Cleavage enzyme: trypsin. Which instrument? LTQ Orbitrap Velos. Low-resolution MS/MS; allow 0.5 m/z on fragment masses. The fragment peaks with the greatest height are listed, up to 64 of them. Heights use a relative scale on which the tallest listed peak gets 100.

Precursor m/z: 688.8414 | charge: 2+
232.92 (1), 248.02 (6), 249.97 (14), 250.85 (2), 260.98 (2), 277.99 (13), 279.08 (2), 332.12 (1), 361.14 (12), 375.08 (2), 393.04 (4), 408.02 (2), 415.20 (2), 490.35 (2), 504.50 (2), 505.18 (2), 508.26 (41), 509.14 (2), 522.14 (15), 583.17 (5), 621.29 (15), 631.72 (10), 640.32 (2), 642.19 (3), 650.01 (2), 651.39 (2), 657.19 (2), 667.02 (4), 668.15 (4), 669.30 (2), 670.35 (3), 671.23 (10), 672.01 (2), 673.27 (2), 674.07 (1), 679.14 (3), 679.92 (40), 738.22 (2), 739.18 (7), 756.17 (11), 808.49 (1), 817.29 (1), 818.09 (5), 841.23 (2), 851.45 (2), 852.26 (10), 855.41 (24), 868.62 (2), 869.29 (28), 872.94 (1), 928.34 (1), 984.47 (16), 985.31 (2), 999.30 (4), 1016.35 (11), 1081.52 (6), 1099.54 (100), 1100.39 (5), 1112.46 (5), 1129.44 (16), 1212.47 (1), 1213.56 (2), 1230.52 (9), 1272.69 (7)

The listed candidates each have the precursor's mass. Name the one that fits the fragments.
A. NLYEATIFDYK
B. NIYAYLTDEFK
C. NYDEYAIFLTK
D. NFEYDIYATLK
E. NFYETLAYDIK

Option C. Matching b and y ions: 2 for A, 3 for B, 16 for C, 5 for D and 3 for E.

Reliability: 99%
Annotation: y2 = 248.02 | a2 = 249.97 | b2 = 277.99 | y3 = 361.14 | b3 = 393.04 | y4-H2O = 490.35 | y4 = 508.26 | y4 13C = 509.14 | b4 = 522.14 | y5 = 621.29 | y10^2 = 631.72 | b5-H2O = 667.02 | b5-NH3 = 668.15 | b5-NH3 13C = 669.30 | prec-H2O^2 = 679.92 | b6-H2O = 738.22 | b6-NH3 = 739.18 | b6 = 756.17 | b7-NH3 = 852.26 | y7 = 855.41 | b7 = 869.29 | y8 = 984.47 | y8 13C = 985.31 | b8-NH3 = 999.30 | b8 = 1016.35 | y9-H2O = 1081.52 | y9 = 1099.54 | y9 13C = 1100.39 | b9-NH3 = 1112.46 | b9 = 1129.44 | b10 = 1230.52